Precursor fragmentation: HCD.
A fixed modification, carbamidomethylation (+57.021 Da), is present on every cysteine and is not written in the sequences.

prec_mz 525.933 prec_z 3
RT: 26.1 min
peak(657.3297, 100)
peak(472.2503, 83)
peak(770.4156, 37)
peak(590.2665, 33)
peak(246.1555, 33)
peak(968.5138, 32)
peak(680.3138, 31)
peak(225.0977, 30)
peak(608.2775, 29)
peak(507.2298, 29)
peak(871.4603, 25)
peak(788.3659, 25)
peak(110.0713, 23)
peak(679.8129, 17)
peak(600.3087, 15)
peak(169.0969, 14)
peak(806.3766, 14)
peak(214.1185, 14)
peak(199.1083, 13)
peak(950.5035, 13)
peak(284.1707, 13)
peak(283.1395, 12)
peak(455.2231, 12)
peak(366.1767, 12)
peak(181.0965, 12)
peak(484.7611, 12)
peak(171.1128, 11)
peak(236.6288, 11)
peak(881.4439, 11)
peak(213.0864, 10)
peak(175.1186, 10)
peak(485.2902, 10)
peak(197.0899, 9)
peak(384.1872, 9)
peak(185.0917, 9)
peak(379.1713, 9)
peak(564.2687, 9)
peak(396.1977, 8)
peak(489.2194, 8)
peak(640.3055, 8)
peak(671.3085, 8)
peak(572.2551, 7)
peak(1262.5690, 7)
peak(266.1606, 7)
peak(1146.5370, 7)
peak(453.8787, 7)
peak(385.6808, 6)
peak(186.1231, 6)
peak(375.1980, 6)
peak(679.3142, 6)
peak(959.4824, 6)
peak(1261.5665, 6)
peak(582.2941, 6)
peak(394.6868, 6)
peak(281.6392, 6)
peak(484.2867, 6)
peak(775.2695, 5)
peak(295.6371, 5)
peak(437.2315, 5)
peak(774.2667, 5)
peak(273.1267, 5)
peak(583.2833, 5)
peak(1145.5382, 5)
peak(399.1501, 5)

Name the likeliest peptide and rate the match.
HSPGQTPTLGQPEAR 0.99

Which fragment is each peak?
657.3297 y6 | 472.2503 y4 | 770.4156 y7 | 590.2665 b6-H2O | 246.1555 y2 | 968.5138 y9 | 225.0977 b2 | 608.2775 b6 | 507.2298 b5 | 871.4603 y8 | 788.3659 b8-H2O | 110.0713 immonium H | 600.3087 y5 | 806.3766 b8 | 199.1083 internal TP | 950.5035 y9-H2O | 283.1395 internal PGQ | 455.2231 y4-NH3 | 181.0965 internal TP-H2O | 484.7611 y9^2+ | 171.1128 internal LG | 236.6288 y4^2+ | 175.1186 y1 | 384.1872 internal PGQT | 185.0917 internal SP | 379.1713 b4 | 489.2194 b5-H2O | 640.3055 y6-NH3 | 375.1980 y3 | 582.2941 y5-H2O | 394.6868 b8-H2O^2+ | 295.6371 b6-H2O^2+ | 583.2833 y5-NH3

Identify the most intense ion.
For m/z 657.3297, the assignment is y6: the last 6 residues (GQPEAR), charge 1+.

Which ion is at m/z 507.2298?
The peak at m/z 507.2298 belongs to b5, i.e. the first 5 residues (HSPGQ), charge 1+.

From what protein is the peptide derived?
Centrosomal protein of 170 kDa (CEP170, Q5SW79), residues 1528 to 1542; it is shared, with other genes numbering 1.

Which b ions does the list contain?
b2, b4, b5, b6 and b8.